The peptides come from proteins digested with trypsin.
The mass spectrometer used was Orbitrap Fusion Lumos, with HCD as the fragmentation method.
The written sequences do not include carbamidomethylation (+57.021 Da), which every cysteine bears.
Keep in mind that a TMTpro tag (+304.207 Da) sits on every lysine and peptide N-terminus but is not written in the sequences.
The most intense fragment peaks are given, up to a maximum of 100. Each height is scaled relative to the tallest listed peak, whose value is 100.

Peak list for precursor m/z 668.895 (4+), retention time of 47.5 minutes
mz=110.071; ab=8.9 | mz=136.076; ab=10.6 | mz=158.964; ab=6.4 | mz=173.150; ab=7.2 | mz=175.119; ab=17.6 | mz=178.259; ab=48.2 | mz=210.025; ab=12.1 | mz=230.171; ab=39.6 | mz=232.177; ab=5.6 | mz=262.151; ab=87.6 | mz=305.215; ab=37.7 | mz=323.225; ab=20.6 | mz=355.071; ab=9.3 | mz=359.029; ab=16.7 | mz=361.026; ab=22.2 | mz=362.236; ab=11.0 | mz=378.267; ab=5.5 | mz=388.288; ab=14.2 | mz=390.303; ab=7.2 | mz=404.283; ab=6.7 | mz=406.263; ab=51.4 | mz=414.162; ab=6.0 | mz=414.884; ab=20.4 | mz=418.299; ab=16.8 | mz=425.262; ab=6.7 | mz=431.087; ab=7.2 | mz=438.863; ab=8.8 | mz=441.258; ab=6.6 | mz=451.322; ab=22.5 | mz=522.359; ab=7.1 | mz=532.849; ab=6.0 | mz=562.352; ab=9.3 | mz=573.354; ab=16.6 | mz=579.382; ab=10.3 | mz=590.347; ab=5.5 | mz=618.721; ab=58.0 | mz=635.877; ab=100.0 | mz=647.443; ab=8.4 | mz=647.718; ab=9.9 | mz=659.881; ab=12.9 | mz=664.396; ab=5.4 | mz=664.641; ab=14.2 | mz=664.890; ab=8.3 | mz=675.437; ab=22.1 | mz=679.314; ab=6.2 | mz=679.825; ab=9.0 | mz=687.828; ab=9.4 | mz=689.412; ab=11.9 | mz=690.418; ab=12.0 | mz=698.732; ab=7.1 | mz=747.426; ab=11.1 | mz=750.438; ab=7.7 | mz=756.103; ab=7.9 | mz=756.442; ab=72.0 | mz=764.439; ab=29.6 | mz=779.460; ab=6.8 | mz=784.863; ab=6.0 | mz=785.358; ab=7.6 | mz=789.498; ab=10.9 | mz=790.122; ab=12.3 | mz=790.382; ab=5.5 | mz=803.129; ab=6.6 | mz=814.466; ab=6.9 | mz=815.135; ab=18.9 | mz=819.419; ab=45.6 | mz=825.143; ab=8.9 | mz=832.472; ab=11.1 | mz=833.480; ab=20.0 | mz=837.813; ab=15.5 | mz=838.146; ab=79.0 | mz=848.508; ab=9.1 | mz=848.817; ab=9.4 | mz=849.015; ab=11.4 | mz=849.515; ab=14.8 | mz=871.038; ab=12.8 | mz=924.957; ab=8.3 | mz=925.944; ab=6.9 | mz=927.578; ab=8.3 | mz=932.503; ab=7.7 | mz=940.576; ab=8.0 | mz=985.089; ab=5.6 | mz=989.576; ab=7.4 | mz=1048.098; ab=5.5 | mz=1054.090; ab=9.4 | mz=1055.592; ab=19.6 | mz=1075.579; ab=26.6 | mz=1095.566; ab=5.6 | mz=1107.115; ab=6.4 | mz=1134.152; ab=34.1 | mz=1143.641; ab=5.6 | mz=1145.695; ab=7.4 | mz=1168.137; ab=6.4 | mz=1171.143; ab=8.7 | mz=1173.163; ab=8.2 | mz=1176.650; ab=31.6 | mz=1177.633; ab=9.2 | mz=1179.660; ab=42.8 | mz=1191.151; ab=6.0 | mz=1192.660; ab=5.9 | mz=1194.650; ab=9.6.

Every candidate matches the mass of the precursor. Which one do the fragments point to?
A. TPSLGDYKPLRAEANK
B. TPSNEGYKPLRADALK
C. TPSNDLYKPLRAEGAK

C, peptide TPSNDLYKPLRAEGAK. Matched b and y fragment ions: 5 for A, 6 for B and 20 for C.

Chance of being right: 99%
Annotated peaks: y15+++ at 756.442, y11+++ at 618.721, b1 at 406.263, b5 at 819.419, tag ion at 305.215, y15++ at 1134.152, b8++ at 764.439, y1 at 451.322, y8++ at 573.354, prec-NH3++++ at 664.641, y10++ at 871.038, y4-H2O at 690.418, y9++ at 789.498, immonium Y at 136.076, y3 at 579.382, a3 at 562.352, prec-NH3++++ isotope at 664.890, y11++ at 927.578, b6 at 932.503, y8 at 1145.695, b13+++ at 698.732, y2 at 522.359, y5 at 779.460, internal-PSND at 414.162, y12++ at 985.089, b7 at 1095.566, a1 at 378.267, b3 at 590.347, prec-H2O++++ at 664.396